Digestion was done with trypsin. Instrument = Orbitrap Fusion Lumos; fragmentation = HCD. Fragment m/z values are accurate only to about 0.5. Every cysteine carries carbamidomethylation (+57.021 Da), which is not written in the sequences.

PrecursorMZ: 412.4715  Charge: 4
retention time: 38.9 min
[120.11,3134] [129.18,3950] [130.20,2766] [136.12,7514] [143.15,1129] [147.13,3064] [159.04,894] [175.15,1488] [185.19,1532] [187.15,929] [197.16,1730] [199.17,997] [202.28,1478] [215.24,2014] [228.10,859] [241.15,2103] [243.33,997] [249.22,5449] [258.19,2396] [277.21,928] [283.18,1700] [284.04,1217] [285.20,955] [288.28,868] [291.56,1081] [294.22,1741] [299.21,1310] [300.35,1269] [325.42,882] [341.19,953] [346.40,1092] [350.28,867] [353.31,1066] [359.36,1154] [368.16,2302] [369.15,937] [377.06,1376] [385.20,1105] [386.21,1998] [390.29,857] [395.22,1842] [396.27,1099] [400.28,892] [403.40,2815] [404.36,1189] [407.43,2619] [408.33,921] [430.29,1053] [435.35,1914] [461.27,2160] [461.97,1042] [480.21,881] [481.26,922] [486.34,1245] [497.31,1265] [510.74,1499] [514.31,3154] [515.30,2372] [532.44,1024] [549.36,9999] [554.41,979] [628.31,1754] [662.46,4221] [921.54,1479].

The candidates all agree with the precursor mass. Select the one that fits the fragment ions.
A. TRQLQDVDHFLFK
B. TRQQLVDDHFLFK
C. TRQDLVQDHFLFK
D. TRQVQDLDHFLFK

Answer: B
b and y ion matches: 12 for A, 15 for B, 10 for C and 11 for D.

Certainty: confident
Interpreted peaks:
120.11  imm. F
129.18  y1-H2O
147.13  y1
241.15  b2-NH3
258.19  b2
277.21  y2-NH3
294.22  y2
346.40  y5++
386.21  b3
390.29  y3-NH3
407.43  y3
408.33  y3 M+1
461.27  y7++
486.34  a4
497.31  b4-NH3
510.74  y8++
514.31  b4
554.41  y4
921.54  y7